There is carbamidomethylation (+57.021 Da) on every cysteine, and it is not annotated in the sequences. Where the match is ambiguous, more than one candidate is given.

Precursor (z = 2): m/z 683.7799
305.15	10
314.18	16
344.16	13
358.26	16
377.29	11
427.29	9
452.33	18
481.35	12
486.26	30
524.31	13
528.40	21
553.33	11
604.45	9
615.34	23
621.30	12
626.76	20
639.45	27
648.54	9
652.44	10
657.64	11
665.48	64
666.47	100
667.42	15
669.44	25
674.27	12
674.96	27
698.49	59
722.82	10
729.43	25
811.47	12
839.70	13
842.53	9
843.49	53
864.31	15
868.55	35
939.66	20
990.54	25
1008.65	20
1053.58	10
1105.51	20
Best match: GGFDFNNEGDER[Label:13C(6)15N(4)]
Probability: 99%
Modifications: a heavy SILAC label on R12; Theoretical neutral mass: 1365.5461 Da; Matched intensity: 36%; Bonds covered: 8 of 11; Protein: 6-phosphogluconate dehydrogenase, decarboxylating (NWMN_2201, A0A0H3KID5); Location: 45-56; Protein's organism: Staphylococcus aureus; Neutral mass: 1365.545 Da
Peak annotations:
314.18,y2
377.29,b4
486.26,y4
524.31,b5
553.33,y9^2
615.34,y5
621.30,b6-17
626.76,y10^2
674.96,precursor-18^2
729.43,y6
843.49,y7
864.31,b8-17
990.54,y8
1053.58,b10
1105.51,y9

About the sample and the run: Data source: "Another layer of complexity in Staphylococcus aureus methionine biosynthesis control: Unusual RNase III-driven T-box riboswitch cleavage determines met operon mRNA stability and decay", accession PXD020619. The biological source of the sample is Staphylococcus aureus subsp. aureus str. Newman. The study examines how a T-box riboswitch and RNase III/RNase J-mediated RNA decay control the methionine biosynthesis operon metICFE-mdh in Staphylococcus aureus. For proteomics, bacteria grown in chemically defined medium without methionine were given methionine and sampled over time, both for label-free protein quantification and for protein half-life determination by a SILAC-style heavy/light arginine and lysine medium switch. The proteins were cleaved with trypsin. The method of fragmentation was CID. The fragment scans are low resolution (about ±0.5 m/z).